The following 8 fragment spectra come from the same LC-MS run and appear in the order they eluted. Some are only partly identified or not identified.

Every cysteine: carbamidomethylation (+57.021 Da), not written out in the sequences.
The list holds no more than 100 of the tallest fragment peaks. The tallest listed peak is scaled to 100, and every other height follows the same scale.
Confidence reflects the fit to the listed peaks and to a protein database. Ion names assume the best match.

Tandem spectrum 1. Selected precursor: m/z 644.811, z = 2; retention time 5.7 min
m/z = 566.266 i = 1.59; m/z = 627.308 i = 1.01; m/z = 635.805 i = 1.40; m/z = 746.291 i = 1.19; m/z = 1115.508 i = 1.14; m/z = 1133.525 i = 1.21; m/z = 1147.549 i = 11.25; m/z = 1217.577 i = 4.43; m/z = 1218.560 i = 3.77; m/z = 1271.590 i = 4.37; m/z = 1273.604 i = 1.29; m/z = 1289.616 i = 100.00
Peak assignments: 1217.577 -> y11 | 635.805 -> precursor-H2O^2+
Peptide: APGSEDRATEQK
Match probability: 0.60
Competing matches: none of these (prob. 0.40)

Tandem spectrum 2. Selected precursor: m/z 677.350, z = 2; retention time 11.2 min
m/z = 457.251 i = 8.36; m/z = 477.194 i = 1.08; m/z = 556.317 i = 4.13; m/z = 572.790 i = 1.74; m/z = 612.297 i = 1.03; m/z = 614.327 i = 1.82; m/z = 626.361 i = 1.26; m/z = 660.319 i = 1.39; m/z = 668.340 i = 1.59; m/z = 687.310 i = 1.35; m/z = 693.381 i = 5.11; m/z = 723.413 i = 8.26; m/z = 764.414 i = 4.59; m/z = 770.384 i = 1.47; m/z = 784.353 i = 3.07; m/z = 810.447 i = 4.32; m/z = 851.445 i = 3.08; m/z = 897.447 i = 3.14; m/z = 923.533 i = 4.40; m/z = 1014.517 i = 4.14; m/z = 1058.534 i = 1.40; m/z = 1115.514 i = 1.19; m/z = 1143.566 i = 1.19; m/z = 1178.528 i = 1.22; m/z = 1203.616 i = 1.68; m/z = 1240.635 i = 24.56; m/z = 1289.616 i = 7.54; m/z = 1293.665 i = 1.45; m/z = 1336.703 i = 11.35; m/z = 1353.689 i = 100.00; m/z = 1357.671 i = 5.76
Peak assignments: 457.251 -> y5 | 556.317 -> y6 +V | 693.381 -> y7 +H | 764.414 -> y8 +A | 851.445 -> y9 +S | 1014.517 -> y10 +Y | 1143.566 -> y11 +E | 897.447 -> b8 | 612.297 -> y12-NH3^2+ | 668.340 -> precursor-H2O^2+ | 1353.689 -> precursor
Peptide: LPEYSAHVPAGGR
Match probability: 0.99
Chemical formula: C60H92N18O18
Monoisotopic mass: 1352.6837 Da
Intensity explained: 61%
Bonds covered: 7 of 12

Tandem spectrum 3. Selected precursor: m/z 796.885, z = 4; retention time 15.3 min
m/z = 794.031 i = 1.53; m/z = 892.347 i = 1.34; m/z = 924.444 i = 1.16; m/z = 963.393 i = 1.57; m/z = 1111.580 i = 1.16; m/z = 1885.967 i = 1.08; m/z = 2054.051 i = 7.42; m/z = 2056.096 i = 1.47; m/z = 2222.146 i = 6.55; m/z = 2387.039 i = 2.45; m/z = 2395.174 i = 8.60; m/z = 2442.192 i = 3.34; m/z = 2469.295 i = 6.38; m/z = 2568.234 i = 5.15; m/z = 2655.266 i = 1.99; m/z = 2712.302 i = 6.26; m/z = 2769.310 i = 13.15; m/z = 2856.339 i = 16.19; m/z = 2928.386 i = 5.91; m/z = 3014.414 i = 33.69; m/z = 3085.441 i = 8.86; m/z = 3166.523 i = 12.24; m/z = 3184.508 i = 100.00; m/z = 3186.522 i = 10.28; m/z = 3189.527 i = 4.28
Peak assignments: 1885.967 -> y15 | 2054.051 -> y17 +PA | 2222.146 -> y19 +PA | 1111.580 -> y19^2+ | 2568.234 -> y22 +CDA | 2655.266 -> y23 +S | 2712.302 -> y24 +G | 2769.310 -> y25 +G | 2856.339 -> y26 +S | 3014.414 -> y28 +SA | 3085.441 -> y29 +A | 892.347 -> b10 | 963.393 -> b11 +A | 3184.508 -> precursor
Peptide: VASASGGSCDAPAPAPFNHRPGRPYCPFIK
Match probability: 0.90
Chemical formula: C140H210N42O40S2
Monoisotopic mass: 3183.5131 Da
Intensity explained: 78%
Bonds covered: 11 of 29

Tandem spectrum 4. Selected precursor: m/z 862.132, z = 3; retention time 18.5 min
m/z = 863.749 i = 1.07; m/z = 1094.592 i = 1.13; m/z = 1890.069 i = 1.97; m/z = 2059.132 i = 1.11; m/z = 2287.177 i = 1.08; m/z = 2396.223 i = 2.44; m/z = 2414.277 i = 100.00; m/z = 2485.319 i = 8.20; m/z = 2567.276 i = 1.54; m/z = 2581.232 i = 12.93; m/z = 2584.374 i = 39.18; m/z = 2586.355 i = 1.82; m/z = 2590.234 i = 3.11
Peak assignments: 2059.132 -> y18 | 1094.592 -> y19^2+ +E | 2414.277 -> y21 +PE | 2485.319 -> y22 +A | 2396.223 -> y21-H2O
Peptide: VAPEEHPMLLTEAPLNPKANREK
Match probability: 0.60
Competing matches: none of these (prob. 0.40)

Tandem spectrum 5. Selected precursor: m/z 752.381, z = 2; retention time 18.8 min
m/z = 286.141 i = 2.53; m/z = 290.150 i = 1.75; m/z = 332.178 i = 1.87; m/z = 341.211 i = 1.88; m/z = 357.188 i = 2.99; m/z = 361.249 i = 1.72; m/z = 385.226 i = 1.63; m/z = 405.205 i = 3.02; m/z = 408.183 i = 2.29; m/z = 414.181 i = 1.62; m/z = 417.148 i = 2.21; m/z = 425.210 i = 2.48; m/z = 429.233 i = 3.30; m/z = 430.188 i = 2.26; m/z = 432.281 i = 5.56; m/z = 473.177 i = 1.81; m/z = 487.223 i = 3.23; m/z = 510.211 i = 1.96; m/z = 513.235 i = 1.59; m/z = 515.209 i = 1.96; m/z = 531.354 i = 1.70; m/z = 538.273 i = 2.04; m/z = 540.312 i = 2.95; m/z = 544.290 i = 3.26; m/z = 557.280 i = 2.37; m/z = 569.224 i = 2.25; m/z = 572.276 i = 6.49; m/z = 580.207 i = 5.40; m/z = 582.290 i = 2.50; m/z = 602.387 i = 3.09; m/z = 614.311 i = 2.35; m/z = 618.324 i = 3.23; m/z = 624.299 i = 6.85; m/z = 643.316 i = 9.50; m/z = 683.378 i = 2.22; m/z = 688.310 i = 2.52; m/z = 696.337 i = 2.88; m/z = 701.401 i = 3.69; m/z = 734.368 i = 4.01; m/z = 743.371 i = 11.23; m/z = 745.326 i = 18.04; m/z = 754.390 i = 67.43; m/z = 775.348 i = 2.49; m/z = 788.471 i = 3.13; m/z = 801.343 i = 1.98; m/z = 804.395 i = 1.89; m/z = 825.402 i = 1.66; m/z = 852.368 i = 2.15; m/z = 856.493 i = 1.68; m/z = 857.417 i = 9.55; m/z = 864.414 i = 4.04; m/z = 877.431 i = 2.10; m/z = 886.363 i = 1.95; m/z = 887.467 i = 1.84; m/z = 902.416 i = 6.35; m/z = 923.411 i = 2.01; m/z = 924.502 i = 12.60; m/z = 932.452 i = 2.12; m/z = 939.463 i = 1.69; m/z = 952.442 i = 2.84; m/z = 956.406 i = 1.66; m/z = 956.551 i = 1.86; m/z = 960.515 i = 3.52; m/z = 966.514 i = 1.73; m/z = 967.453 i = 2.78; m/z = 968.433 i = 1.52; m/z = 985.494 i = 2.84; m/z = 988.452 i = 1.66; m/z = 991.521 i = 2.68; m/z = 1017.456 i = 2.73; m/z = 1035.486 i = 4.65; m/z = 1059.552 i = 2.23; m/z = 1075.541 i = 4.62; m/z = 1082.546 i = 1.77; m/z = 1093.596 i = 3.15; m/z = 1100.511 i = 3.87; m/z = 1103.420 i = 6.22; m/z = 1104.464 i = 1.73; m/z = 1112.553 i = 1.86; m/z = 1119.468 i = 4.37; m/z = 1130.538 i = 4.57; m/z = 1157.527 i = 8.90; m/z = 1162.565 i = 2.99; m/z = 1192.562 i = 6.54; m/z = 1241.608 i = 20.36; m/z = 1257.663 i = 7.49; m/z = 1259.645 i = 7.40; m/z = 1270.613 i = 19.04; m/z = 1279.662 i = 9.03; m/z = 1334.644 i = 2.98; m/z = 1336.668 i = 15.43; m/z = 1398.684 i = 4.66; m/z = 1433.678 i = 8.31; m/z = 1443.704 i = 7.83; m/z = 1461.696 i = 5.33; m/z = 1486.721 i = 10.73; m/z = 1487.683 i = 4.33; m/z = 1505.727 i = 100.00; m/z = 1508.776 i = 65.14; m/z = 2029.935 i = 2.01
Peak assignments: 361.249 -> y3 +TLK | 432.281 -> y4 +A | 531.354 -> y5 +V | 602.387 -> y6 +A | 788.471 -> y7 +W | 960.515 -> y9 +GD | 1075.541 -> y10 +D | 538.273 -> y10^2+ | 1162.565 -> y11 +S | 743.371 -> precursor-H2O^2+
Peptide: AVGNSDGDWAVATLK
Match probability: 0.90
Chemical formula: C65H102N18O23
Monoisotopic mass: 1502.7365 Da
Intensity explained: 6%
Bonds covered: 8 of 14

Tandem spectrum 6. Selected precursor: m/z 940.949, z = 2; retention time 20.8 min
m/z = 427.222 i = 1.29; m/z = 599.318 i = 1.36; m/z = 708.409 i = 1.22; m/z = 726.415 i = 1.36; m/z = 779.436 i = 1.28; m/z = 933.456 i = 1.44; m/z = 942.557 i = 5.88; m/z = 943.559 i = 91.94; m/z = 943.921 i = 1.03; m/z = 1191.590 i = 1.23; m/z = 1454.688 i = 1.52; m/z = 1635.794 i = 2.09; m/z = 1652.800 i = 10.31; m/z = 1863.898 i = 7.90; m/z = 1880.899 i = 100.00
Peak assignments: 1454.688 -> y12 | 1652.800 -> y14 +PT | 427.222 -> b4 | 1635.794 -> y14-NH3 | 1880.899 -> precursor
Peptide: DLPTFKDNDFLNEGQK
Match probability: 0.60
Competing matches: none of these (prob. 0.40)

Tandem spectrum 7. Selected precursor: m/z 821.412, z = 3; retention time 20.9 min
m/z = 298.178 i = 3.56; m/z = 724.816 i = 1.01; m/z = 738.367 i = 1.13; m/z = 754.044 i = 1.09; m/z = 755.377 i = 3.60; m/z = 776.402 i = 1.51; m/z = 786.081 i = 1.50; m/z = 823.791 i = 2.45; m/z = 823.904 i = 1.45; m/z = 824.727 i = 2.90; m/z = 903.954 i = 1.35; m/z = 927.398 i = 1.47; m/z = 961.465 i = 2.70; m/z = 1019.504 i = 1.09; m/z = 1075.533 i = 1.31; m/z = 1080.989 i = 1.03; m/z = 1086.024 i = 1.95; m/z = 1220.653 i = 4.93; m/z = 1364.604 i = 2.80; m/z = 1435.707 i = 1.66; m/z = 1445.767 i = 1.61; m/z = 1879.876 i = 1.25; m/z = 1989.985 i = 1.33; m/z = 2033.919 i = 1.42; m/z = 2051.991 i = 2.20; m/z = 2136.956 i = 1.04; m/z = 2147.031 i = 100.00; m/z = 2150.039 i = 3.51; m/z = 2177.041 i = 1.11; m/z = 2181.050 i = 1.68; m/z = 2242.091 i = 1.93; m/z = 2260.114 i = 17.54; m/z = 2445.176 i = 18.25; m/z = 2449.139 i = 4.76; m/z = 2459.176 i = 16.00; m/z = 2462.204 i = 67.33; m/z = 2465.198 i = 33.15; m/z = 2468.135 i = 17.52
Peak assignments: 776.402 -> y7 | 1220.653 -> y11 | 1445.767 -> y13 +PK | 903.954 -> y16^2+ +CSN | 961.465 -> y17^2+ +D | 2147.031 -> y19 +PQ | 2260.114 -> y20 +L | 754.044 -> y20^3+ | 2242.091 -> y20-H2O | 298.178 -> b3-H2O | 1435.707 -> b13-NH3 | 1086.024 -> b20-H2O^2+ | 2462.204 -> precursor
Peptide: TTLPQDCSNPKPIFSSPFNGVR
Match probability: 0.90
Chemical formula: C108H168N30O34S
Monoisotopic mass: 2461.2060 Da
Intensity explained: 62%
Bonds covered: 7 of 21

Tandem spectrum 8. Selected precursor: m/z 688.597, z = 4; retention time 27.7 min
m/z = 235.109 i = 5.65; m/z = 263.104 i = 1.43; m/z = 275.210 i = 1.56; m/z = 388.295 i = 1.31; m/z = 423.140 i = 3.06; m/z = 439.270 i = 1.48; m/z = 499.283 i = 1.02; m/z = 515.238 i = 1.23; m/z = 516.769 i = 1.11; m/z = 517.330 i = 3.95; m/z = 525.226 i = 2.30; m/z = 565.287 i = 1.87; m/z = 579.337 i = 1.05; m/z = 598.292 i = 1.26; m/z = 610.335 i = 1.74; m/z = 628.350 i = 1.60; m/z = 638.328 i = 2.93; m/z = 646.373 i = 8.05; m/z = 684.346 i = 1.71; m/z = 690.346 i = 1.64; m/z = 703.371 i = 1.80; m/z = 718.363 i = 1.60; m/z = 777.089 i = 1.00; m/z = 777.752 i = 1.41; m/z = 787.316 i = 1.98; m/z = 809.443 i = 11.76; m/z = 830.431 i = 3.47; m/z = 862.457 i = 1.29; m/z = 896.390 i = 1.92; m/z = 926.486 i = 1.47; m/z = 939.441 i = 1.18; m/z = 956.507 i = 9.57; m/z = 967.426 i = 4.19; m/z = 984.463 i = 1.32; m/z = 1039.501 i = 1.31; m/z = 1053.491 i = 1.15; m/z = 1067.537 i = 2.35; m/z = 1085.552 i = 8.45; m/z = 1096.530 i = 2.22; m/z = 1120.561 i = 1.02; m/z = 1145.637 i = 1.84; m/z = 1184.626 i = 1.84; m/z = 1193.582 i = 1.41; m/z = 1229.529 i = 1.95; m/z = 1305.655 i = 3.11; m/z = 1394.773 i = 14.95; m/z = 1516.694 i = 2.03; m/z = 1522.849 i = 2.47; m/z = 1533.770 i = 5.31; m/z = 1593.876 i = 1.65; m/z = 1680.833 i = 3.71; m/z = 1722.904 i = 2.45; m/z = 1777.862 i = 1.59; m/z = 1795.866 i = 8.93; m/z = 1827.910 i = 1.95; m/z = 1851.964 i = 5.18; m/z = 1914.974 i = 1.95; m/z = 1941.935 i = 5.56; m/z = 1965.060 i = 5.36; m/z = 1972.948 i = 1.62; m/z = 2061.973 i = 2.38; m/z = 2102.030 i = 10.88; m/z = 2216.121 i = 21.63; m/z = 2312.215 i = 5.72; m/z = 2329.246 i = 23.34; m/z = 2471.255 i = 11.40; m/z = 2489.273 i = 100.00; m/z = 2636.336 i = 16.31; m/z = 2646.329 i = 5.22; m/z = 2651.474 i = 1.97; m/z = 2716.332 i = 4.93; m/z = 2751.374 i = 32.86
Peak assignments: 275.210 -> y2 +KK | 388.295 -> y3 +I | 517.330 -> y4 +E | 646.373 -> y5 +E | 809.443 -> y6 +Y | 956.507 -> y7 +F | 1085.552 -> y8 +E | 1184.626 -> y9 +V | 1394.773 -> y11 +PL | 1522.849 -> y12 +K | 1593.876 -> y13 +A | 1722.904 -> y14 +E | 1851.964 -> y15 +E | 926.486 -> y15^2+ | 1965.060 -> y16 +L | 2216.121 -> y18 +NH | 2329.246 -> y19 +L | 777.089 -> y19^3+ | 2489.273 -> y20 +C | 830.431 -> y20^3+ | 2636.336 -> y21 +F | 263.104 -> b2 +DF | 423.140 -> b3 +C | 787.316 -> b6 +LNH | 1229.529 -> b10 | 1795.866 -> b15 | 1053.491 -> b17^2+ +FY | 1067.537 -> y8-H2O | 2312.215 -> y19-NH3 | 2471.255 -> y20-H2O | 1777.862 -> b15-H2O | 235.109 -> a2 | 684.346 -> precursor-NH3^4+ | 2751.374 -> precursor | 525.226 -> int CLNH
Peptide: DFCLNHLEEAKPLVEFYEEIKK
Match probability: 0.99
Chemical formula: C126H191N29O38S
Monoisotopic mass: 2750.3626 Da
Intensity explained: 78%
Bonds covered: 18 of 21

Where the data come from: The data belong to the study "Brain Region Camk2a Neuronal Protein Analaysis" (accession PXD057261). The analysed material came from Mus musculus. Recorded for this sample: extract: BONCAT-labelled protein enrichment (DBCO beads). Cleavage enzyme: trypsin. For these measurements the instrument was timsTOF Pro.